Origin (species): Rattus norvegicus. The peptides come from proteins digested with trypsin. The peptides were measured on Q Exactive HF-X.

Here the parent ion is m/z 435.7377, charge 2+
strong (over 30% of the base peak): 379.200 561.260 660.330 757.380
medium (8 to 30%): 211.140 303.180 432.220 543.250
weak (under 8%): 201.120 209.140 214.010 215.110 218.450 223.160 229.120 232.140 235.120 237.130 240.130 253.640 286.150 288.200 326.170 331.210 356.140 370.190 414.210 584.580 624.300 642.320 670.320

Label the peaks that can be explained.
232.14  y2 +GR
303.18  y3 +A
432.22  y4 +E
561.26  y5 +E
660.33  y6 +V
757.38  y7 +P
379.20  y7 2+
211.14  b2 +LP
215.11  y2-NH3
286.15  y3-NH3
414.21  y4-H2O
543.25  y5-H2O
642.32  y6-H2O
370.19  y7-H2O 2+
229.12  internal-VE
326.17  internal-PVE

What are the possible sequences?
{"LPVEEAGR": "99%"}

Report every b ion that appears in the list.
b2.